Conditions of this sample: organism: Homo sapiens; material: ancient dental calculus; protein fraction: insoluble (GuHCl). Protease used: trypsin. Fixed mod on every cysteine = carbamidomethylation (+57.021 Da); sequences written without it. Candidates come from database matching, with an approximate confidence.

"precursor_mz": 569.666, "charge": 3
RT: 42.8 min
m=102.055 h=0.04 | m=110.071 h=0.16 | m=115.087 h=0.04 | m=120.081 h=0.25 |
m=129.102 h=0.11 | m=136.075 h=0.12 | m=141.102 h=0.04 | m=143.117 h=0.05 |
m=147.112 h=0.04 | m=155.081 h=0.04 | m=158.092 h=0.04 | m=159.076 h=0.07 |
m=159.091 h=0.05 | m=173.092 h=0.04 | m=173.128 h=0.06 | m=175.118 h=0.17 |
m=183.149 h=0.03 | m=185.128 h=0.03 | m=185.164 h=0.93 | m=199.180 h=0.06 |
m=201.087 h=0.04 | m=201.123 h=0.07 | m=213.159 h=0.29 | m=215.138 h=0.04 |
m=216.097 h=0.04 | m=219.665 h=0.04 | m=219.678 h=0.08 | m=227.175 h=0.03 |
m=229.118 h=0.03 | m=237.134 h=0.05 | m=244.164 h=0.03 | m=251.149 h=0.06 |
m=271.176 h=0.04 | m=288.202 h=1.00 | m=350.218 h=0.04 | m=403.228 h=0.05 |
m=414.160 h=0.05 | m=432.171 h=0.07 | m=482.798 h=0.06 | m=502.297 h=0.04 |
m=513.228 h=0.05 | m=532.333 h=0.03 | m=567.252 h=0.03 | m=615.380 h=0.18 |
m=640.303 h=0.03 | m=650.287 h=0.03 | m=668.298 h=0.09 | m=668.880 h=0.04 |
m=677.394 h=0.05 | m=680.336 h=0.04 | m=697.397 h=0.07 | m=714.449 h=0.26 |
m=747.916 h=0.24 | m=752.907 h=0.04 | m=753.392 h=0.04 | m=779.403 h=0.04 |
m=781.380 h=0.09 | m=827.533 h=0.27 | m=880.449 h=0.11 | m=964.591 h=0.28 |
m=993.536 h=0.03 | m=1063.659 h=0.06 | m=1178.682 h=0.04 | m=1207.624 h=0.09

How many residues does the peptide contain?
Its length is 16 residues.

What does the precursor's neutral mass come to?
1705.976 Da, obtained as 3 × (m/z − 1.00728).

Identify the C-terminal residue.
R, arginine.

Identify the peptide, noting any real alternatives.
LVTGGTDVHLVLVDLR
Conf.: 0.99
Other candidates: none

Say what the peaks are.
y1 = 175.118, y2 = 288.202, y3 = 403.228, y4 = 502.297, y5 = 615.380, y6 = 714.449, y7 = 827.533, y8 = 964.591, y8++ = 482.798, y9 = 1063.659, y9++ = 532.333, y10 = 1178.682, y12++ = 668.880, y13++ = 697.397, y14++ = 747.916, b2 = 213.159, b9 = 880.449, b10 = 993.536, y1-NH3 = 158.092, y2-NH3 = 271.176, a2 = 185.164, int(TG) = 159.076, int(VT-CO) = 173.128, int(VT) = 201.123, int(TGG) = 216.097, int(DL) = 229.118, int(VH) = 237.134, int(HL) = 251.149, int(VHL) = 350.218, Imm-H = 110.071